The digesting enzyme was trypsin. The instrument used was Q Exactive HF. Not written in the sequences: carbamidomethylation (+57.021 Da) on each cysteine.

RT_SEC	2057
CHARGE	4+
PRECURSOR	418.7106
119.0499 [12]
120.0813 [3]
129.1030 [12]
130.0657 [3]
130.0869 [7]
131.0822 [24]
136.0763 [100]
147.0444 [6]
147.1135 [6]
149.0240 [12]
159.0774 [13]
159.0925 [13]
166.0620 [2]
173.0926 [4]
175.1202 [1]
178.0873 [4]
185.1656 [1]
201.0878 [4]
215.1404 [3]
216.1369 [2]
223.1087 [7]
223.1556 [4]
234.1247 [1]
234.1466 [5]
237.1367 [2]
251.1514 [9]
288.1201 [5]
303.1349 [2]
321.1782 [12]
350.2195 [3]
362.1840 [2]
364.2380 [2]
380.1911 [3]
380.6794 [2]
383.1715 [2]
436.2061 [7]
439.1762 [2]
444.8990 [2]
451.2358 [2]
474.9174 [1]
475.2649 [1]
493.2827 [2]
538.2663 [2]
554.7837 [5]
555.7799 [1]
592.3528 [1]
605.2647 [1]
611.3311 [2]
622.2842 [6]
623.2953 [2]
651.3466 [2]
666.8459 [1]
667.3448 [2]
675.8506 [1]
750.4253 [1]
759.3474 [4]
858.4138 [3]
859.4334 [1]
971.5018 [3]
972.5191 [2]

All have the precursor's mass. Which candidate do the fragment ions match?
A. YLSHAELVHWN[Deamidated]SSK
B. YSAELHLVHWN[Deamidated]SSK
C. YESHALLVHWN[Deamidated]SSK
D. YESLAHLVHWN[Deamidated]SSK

Answer: B

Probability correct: 99%
Identified fragments: 147.1135 y1, 234.1466 y2, 321.1782 y3, 436.2061 y4, 622.2842 y5, 759.3474 y6, 858.4138 y7, 971.5018 y8, 554.7837 y9²⁺, 611.3311 y10²⁺, 675.8506 y11²⁺, 129.1030 y1-H2O, 130.0869 y1-NH3, 216.1369 y2-H2O, 605.2647 y5-NH3, 303.1349 y5-NH3²⁺, 666.8459 y11-H2O²⁺, 223.1087 a2, 131.0822 SA-CO internal, 159.0774 SA internal, 173.0926 AE-CO internal, 201.0878 AE internal, 223.1556 LH-CO internal, 237.1367 VH internal, 251.1514 LH internal, 288.1201 SAE internal, 350.2195 HLV internal, 364.2380 LHL internal, 439.1762 HWN[Deamidated] internal, 451.2358 AELH internal, 493.2827 ELHL internal, 136.0763 imm. Y, 159.0925 imm. W, 667.3448 y11-H2O²⁺ isotope